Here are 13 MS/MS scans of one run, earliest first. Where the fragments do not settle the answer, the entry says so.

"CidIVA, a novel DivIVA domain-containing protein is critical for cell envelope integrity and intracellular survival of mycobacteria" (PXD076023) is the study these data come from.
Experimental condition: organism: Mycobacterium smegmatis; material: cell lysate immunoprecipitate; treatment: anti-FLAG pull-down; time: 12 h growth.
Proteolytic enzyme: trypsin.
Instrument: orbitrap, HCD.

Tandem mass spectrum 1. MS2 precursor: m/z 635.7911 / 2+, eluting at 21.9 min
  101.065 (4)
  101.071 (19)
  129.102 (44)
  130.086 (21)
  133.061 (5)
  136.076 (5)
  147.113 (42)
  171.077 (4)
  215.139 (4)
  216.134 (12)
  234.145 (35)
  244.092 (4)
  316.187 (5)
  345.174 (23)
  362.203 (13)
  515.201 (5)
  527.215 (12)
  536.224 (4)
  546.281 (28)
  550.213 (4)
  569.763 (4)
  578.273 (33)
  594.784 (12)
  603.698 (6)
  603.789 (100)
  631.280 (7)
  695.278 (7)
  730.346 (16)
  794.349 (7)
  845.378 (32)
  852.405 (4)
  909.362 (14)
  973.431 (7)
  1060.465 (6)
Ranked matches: {"DM(+15.99)RFEVDQSK": 0.99}
Interpreted peaks:
101.07 immonium Q
129.10 y1-H2O
130.09 y1-NH3
147.11 y1
216.13 y2-H2O
234.15 y2
345.17 y3-NH3
362.20 y3
569.76 y9-NH3²⁺
578.27 y9²⁺
603.79 precursor-CH4SO²⁺
631.28 b5-CH4SO
695.28 b5
730.35 b6-CH4SO
794.35 b6
845.38 b7-CH4SO
852.41 y7
909.36 b7
973.43 b8-CH4SO
1060.47 b9-CH4SO

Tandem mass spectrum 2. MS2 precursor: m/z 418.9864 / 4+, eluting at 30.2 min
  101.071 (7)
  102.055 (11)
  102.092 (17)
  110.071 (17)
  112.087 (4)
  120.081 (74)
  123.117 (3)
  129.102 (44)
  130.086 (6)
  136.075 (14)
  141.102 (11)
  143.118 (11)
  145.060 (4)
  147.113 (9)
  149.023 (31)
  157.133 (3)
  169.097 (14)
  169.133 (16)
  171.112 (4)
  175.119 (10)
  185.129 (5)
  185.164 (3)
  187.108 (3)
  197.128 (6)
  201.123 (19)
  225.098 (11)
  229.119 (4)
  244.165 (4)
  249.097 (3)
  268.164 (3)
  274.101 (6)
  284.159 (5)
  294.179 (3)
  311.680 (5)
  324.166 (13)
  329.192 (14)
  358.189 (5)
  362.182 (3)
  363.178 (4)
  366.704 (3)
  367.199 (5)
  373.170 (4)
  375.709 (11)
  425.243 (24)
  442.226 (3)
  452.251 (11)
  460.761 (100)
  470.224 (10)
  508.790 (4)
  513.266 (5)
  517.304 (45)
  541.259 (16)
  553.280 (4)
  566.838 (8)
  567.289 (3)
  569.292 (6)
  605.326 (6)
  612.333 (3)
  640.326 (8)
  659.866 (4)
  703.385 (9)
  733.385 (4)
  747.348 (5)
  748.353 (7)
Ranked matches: {"APVSGEVIAVQHRPGR": 0.99}
Interpreted peaks:
101.07 immonium Q
102.06 immonium E
110.07 immonium H
112.09 immonium R-NH3
141.10 a2
143.12 int AV-CO
145.06 int SG
157.13 int IA-CO
169.10 b2
169.13 int PV-CO
171.11 int AV
175.12 y1
185.13 int IA
187.11 int VS
197.13 int PV
201.12 int EV-CO
229.12 int EV
268.16 b3
274.10 int SGE
284.16 int PVS
311.68 y5²⁺
329.19 y3
367.20 y6-NH3²⁺
373.17 int VSGE
375.71 y6²⁺
425.24 y7²⁺
452.25 y8-NH3²⁺
460.76 y8²⁺
470.22 int PVSGE
508.79 y9-NH3²⁺
513.27 a6
517.30 y9²⁺
541.26 b6
566.84 y10²⁺
569.29 int PVSGEV
605.33 y5-NH3
612.33 a7
640.33 b7
659.87 y12²⁺
703.39 y13²⁺
733.39 y6-NH3

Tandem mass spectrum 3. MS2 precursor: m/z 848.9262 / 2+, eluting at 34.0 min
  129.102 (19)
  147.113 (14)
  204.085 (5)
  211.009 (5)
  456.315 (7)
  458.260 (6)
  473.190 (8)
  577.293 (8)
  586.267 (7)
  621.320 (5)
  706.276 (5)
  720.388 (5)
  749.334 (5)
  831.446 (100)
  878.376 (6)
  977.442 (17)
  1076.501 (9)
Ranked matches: {"KSELYVVEGDSAGGSAK": 0.90}
Interpreted peaks:
129.10 y1-H2O
147.11 y1
458.26 b4
577.29 y7
621.32 b5
720.39 b6
749.33 y9
878.38 y10
977.44 y11
1076.50 y12

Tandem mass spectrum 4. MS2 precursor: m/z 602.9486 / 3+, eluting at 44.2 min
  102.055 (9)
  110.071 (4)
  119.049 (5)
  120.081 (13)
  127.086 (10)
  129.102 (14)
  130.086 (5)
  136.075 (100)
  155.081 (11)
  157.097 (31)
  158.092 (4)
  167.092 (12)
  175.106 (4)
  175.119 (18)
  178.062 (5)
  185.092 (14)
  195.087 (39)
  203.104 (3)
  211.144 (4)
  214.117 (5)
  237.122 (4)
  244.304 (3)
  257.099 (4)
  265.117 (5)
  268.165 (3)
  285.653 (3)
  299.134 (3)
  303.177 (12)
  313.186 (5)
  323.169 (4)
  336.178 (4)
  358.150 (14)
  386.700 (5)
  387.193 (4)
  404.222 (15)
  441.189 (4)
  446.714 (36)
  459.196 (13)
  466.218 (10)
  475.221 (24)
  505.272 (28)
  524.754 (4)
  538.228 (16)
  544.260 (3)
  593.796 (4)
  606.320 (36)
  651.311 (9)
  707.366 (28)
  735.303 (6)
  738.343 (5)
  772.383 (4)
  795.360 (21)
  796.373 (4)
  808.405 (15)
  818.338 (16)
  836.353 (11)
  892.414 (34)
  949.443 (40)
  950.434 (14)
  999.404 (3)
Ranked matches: {"GHYTFETYTTTTTGAR": 0.99}
Interpreted peaks:
102.06 immonium E
110.07 immonium H
120.08 immonium F
136.08 immonium Y
158.09 y1-NH3
167.09 a2
175.11 int TT-CO
175.12 y1
185.09 int TT-H2O
195.09 b2
203.10 int TT
237.12 int YT-CO
265.12 int YT
303.18 y3
358.15 b3
387.19 y4-NH3
404.22 y4
441.19 b4-H2O
459.20 b4
505.27 y5
606.32 y6
707.37 y7
735.30 b6
808.41 y8
818.34 b7-H2O
836.35 b7
999.40 b8

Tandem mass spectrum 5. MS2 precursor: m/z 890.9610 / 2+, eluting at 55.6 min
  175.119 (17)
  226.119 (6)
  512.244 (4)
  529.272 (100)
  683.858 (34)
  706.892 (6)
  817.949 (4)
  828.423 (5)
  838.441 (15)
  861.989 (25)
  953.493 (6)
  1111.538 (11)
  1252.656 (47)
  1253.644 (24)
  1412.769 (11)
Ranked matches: {"VTVDVRPADLADPQER": 0.90}
Interpreted peaks:
175.12 y1
226.12 int PQ
512.24 y4-NH3
529.27 y4
683.86 y12²⁺
828.42 y7
1111.54 y10
1252.66 b12

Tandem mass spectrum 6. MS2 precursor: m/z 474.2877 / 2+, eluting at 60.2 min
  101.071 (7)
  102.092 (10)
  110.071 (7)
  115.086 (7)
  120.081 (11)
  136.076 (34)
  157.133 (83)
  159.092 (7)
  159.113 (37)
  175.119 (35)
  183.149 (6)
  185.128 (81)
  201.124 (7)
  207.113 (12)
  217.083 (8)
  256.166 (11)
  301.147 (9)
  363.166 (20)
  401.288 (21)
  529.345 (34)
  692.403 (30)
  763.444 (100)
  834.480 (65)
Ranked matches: {"LAAYQLLR": 0.99}
Interpreted peaks:
101.07 immonium Q
136.08 immonium Y
157.13 a2
175.12 y1
185.13 b2
256.17 b3
363.17 int AYQ
401.29 y3
529.35 y4
692.40 y5
763.44 y6
834.48 y7

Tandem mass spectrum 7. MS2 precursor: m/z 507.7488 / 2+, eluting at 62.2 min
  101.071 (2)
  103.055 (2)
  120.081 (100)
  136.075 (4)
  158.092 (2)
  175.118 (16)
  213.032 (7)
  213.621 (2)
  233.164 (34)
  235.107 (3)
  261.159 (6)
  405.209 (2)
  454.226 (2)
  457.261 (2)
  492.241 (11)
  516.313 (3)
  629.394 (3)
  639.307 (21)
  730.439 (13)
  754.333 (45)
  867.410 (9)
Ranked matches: {"FLDFSTER": 0.99}
Interpreted peaks:
120.08 immonium F
158.09 y1-NH3
175.12 y1
233.16 a2
235.11 int FS
261.16 b2
405.21 y3
492.24 y4
639.31 y5
754.33 y6
867.41 y7

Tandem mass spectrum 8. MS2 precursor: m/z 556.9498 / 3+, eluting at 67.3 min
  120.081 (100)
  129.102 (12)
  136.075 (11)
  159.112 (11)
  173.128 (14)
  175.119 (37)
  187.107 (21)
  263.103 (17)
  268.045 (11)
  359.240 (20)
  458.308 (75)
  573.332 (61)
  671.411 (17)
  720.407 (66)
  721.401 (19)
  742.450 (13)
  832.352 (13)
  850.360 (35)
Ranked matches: {"EYRENASVFDVALR": 0.90}
Interpreted peaks:
120.08 immonium F
136.08 immonium Y
159.11 int SV-CO
175.12 y1
187.11 int SV
263.10 int FD
359.24 y3
458.31 y4
573.33 y5
720.41 y6
832.35 b7-H2O
850.36 b7

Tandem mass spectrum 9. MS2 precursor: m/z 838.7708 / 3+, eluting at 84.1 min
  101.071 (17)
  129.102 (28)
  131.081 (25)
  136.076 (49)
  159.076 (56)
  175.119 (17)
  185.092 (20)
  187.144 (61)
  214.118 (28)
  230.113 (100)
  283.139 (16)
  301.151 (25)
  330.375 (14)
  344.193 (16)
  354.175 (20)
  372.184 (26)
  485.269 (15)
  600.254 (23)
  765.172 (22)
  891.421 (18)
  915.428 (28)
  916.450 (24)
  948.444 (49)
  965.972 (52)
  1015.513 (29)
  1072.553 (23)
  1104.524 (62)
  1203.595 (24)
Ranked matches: {"SAAAALVDAGADAVKVGVGPGSIC(+57.02)TTR": 0.90}
Interpreted peaks:
131.08 a2
159.08 b2
175.12 y1
214.12 int AAA
230.11 b3
283.14 b4-H2O
301.15 b4
344.19 a5
354.18 b5-H2O
372.18 b5
485.27 b6
891.42 y8
948.44 y9
965.97 y20²⁺
1015.51 y21²⁺
1104.52 y11
1203.60 y12

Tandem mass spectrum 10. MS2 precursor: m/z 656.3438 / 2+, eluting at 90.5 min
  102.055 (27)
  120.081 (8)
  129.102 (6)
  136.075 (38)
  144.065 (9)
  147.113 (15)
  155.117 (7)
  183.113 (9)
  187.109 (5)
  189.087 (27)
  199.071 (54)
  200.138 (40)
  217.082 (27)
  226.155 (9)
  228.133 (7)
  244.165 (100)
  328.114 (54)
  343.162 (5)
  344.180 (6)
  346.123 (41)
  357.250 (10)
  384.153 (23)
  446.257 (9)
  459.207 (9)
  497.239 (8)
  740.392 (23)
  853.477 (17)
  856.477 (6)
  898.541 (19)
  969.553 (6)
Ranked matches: {"DTELLGYYLPK": 0.99}
Interpreted peaks:
102.06 immonium E
129.10 y1-H2O
136.08 immonium Y
147.11 y1
189.09 a2
199.07 b2-H2O
217.08 b2
226.16 y2-H2O
244.17 y2
328.11 b3-H2O
344.18 int TEL
346.12 b3
357.25 y3
384.15 int GYY
459.21 b4
497.24 int LGYY
740.39 y6
853.48 y7

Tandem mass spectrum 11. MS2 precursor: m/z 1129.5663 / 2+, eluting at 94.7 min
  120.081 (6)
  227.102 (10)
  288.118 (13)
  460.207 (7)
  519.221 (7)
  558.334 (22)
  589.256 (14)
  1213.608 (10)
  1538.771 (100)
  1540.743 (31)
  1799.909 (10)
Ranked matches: {"TADATFIPEVSGPADLDGVVAGR": 0.60}
Interpreted peaks:
120.08 immonium F
227.10 int PE
288.12 b3
460.21 b5
558.33 y6
589.26 b6-H2O
1213.61 y13
1538.77 y16

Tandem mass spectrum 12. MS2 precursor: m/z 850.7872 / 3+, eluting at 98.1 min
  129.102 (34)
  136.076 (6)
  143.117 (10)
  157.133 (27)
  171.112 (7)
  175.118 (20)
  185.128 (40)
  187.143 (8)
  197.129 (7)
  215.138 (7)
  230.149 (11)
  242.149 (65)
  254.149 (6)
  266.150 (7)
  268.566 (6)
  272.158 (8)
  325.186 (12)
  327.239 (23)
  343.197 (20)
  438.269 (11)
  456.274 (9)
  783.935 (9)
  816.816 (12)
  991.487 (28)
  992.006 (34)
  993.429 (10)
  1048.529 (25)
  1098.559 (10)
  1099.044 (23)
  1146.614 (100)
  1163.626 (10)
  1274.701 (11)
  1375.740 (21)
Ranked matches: {"IAGLTLGGDDYVTKPFSLEEVVAR": 0.90}
Interpreted peaks:
136.08 immonium Y
143.12 int GL-CO
157.13 a2
171.11 int GL
175.12 y1
185.13 b2
187.14 int LT-CO
197.13 int LT-H2O
215.14 int LT
230.15 int TK
242.15 b3
254.15 int GLT-H2O
272.16 int GLT
343.20 int AGLT
438.27 b5-H2O
456.27 b5
991.49 y18²⁺
1098.56 y20²⁺
1146.61 y10
1274.70 y11
1375.74 y12

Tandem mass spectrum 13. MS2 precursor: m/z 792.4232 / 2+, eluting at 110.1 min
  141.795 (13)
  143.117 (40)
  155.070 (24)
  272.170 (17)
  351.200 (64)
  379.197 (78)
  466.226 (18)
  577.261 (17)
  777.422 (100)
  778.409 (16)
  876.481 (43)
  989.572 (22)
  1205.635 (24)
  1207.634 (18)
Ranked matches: {"(-17.03)-QPAVSELVGFISTPR": 0.90}
Interpreted peaks:
272.17 y2
351.20 a4
379.20 b4
466.23 b5
577.26 b6-H2O
777.42 y7
876.48 y8
989.57 y9
1205.64 y11